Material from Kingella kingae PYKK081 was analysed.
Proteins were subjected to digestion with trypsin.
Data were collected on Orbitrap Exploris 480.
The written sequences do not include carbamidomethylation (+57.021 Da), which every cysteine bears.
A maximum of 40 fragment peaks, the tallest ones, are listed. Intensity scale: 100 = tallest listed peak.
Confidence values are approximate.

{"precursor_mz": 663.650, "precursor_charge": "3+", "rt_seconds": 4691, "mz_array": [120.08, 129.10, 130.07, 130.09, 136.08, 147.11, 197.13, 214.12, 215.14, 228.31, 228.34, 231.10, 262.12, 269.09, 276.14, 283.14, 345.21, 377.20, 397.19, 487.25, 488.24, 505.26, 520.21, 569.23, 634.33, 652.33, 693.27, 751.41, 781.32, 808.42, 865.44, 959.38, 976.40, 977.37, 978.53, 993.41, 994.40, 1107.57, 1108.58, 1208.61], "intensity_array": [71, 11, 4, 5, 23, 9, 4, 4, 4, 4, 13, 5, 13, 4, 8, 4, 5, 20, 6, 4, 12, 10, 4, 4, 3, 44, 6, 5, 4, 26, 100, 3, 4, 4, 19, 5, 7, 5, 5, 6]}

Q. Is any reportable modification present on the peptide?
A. No, there is none to report.

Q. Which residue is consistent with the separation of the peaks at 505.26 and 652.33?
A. Difference 147.07, in line with phenylalanine (F) (residue mass 147.07).

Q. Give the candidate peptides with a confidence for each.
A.
- GGFYGNNATEIGGVFQTEK | almost certain

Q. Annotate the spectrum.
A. 865.44 y(8); 120.08 immonium F; 652.33 y(5); 808.42 y(7); 136.08 immonium Y; 377.20 y(3); 978.53 y(9); 262.12 b(3); 488.24 y(4)-NH3; 129.10 y(1)-H2O; 505.26 y(4); 147.11 y(1); 276.14 internal FQ; 994.40 b(10)-NH3; 1208.61 y(11); 693.27 b(7)-NH3; 130.09 y(1)-NH3; 1107.57 y(10); 751.41 y(6); 231.10 internal TE; 993.41 b(10)-H2O; 214.12 internal GGV; 781.32 b(8); 130.07 y(2)-NH3++; 487.25 y(4)-H2O; 634.33 y(5)-H2O

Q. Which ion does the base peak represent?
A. The identity of the m/z 865.44 peak is y(8): the last 8 residues (GGVFQTEK), charge 1+.

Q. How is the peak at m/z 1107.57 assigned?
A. The peak at m/z 1107.57 comes from y(10), that is, the last 10 residues (EIGGVFQTEK), charge 1+.